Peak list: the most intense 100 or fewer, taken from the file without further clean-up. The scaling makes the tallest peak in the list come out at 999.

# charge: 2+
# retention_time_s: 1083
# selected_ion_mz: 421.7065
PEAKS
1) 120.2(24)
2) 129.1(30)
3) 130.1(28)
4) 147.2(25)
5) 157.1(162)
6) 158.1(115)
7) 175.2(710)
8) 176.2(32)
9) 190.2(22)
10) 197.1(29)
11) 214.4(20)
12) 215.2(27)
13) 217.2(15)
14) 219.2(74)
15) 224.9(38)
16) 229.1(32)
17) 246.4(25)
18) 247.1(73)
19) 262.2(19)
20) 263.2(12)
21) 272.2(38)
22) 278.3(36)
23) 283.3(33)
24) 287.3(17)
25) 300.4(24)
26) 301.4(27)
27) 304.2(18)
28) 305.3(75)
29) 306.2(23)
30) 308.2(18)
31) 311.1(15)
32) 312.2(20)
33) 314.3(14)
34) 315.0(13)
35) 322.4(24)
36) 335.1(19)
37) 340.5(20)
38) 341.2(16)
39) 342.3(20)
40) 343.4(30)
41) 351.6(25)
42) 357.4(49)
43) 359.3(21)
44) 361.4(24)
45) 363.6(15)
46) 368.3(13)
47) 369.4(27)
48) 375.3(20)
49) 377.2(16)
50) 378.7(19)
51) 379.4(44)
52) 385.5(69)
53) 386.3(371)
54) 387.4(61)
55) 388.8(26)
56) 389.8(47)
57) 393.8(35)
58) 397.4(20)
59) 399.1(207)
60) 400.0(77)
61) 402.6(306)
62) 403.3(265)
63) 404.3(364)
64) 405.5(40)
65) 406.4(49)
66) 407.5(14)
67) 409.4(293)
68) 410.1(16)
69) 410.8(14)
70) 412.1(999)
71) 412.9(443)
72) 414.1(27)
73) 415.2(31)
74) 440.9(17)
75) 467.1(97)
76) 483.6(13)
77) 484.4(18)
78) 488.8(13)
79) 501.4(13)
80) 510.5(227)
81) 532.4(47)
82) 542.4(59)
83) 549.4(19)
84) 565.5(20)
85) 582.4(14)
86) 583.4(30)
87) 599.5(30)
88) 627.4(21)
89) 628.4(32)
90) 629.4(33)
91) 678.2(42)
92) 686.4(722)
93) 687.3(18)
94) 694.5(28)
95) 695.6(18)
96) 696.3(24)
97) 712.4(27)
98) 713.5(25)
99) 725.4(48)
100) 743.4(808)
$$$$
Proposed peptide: VGGSYTMK - 99%
Formula: C36H59N9O12S
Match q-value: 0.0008
Neutral mass: 841.398 Da
Fragment assignments:
  147.2 y1
  278.3 y2
  379.4 y3
  542.4 y4
  629.4 y5
  686.4 y6
  743.4 y7
  157.1 b2
  696.3 b7
  725.4 y7-H2O
  283.3 b4-H2O
  687.3 y6+i

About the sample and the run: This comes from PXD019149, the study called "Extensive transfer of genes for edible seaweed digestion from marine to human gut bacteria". The sample comes from Bacteroides thetaiotaomicron. Cells harvested in mid-exponential phase; soluble proteome by sonication, then SDS-PAGE with 10 gel slices and trypsin digestion; nano-UPLC C18 reversed-phase on LTQ-Orbitrap. Sample conditions: strain: 3731. Cleavage enzyme: trypsin. Spectra were recorded on LTQ Orbitrap Classic using CID fragmentation. Low-resolution MS/MS; allow 0.5 m/z on fragment masses.